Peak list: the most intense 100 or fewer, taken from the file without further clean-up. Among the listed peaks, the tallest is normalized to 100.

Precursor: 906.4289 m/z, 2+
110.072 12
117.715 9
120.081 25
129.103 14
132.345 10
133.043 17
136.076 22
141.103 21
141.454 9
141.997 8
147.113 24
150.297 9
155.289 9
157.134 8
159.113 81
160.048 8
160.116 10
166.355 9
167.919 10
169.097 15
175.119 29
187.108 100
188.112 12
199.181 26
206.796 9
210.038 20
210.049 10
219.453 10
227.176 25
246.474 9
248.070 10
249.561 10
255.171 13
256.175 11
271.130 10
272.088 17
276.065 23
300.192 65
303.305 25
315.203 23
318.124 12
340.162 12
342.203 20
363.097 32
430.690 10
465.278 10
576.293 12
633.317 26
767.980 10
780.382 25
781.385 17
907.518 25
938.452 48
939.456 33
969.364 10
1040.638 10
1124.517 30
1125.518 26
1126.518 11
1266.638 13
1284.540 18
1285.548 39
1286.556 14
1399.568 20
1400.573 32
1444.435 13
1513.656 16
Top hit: SVLLDC[+57.0215]GEGTFGQLC[+57.0215]R - near certain
Modifications: carbamidomethylation on C6 and carbamidomethylation on C15; Molecular formula: C75H122N22O26S2; Precursor mass error: +5.0 ppm; Explained intensity: 58%; Cleavages seen: 10 of 15; Source protein: Zinc phosphodiesterase ELAC protein 2 (Elac2, Q80Y81); Location: 507-522; Order not fixed by the main ion series: S1-V2, G7-E8, G9-T10, Q13-C15
Annotated peaks: imm F = 120.081 | imm C(cam) = 133.043 | a(2) = 159.113 | a(2) isotope = 160.116 | b(2)-H2O = 169.097 | y(1) = 175.119 | b(2) = 187.108 | b(2) isotope = 188.112 | internal LL-CO = 199.181 | internal LL = 227.176 | internal DC[+57.0215]-CO = 248.070 | internal DC[+57.0215] = 276.065 | b(3) = 300.192 | y(2)-NH3 = 318.124 | internal LLD = 342.203 | y(4) = 576.293 | y(5) = 633.317 | y(6) = 780.382 | y(6) isotope = 781.385 | y(8) = 938.452 | y(8) isotope = 939.456 | y(10) = 1124.517 | y(10) isotope = 1125.518 | y(10) 2nd isotope = 1126.518 | y(11) = 1284.540 | y(12) = 1399.568 | y(12) isotope = 1400.573

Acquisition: Organism of origin: Mus musculus. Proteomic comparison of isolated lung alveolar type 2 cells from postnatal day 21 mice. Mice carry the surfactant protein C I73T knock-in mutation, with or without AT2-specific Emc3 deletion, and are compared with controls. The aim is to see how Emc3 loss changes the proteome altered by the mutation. Sample conditions: strain: C57BL/6J; material: isolated lung alveolar type 2 cells; genotype: Sftpc I73T knock-in (I73T/CreERT). Digest: trypsin. Setup: Q Exactive HF, HCD.